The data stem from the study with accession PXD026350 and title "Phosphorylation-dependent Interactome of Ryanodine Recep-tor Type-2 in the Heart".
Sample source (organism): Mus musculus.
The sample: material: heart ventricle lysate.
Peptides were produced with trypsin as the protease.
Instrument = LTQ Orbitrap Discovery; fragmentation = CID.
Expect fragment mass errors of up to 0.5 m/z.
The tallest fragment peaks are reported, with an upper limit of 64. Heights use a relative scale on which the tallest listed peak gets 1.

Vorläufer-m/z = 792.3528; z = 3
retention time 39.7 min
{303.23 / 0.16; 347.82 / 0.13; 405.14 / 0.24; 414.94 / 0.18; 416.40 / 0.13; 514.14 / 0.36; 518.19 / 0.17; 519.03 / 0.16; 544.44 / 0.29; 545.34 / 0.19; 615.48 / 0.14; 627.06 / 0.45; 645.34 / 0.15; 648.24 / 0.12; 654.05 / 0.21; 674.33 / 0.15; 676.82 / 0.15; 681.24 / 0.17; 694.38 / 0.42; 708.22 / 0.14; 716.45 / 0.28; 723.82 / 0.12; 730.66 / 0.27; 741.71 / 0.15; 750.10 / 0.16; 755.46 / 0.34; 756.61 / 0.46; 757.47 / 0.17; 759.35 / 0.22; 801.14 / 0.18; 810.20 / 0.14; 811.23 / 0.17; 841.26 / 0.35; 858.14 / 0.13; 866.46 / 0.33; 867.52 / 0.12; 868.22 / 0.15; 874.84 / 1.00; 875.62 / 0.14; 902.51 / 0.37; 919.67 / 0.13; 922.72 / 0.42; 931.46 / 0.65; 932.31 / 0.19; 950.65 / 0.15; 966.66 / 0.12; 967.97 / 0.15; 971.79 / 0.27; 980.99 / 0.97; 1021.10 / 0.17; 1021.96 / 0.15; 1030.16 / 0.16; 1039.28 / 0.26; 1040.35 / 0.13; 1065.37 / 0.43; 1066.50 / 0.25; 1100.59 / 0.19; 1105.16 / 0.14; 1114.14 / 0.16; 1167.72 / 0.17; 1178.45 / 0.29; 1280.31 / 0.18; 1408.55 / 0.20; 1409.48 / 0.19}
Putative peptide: DAEVVLC[+71.0371]GGTESM[+15.9949]SQSPYC[+57.0215]VR 40%
Precursor neutral mass: 2374.037 Da
Assignments:
- y15++, 874.84
- y17++, 980.99
- y16++, 931.46
- b6, 627.06
- y5, 694.38
- b5, 514.14
- b16++, 841.26
- b18++ or y17-H2O++, 971.79
- y12++, 730.66
- y13++, 759.35
- b4, 414.94
- b7, 801.14
- b13-H2O++, 681.24
- y5++, 347.82
- b8, 858.14